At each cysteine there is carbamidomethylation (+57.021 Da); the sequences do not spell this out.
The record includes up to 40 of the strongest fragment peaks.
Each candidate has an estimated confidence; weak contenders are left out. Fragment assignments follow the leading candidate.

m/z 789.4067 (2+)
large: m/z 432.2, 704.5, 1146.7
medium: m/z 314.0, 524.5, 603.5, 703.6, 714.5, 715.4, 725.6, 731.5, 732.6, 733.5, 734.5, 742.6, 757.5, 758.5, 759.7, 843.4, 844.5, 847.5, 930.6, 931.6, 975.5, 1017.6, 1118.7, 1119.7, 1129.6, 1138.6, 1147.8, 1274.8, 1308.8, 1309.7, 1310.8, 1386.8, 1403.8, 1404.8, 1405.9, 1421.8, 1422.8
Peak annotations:
  432.2 y4
  1146.7 b11
  731.5 b6
  1404.8 y14-NH3
  1403.8 b14
  1308.8 y13
  847.5 y9
  1147.8 b11 13C
  930.6 b9
  1129.6 b11-NH3
  1138.6 y11
  1421.8 y14
  1309.7 y13 13C
  1118.7 a11
  1422.8 y14 13C
  1386.8 b14-NH3
  931.6 b9 13C
  1017.6 b10
  714.5 b6-NH3
  975.5 y10
  758.5 y8-H2O
  1405.9 y14-NH3 13C
  603.5 b5
  1274.8 b13
ID: RLAVYQAGASEGAER 99%
Monoisotopic mass: 1576.7958 Da
Precursor error: +2.0 ppm
Intensity explained: 59%
Bonds covered: 10 of 14
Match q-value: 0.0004
Measured neutral mass: 1576.799 Da

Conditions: Cleaved with trypsin. Fragment spectra were generated by CID and measured on LTQ Orbitrap Velos. Low-resolution MS/MS; allow 0.5 m/z on fragment masses.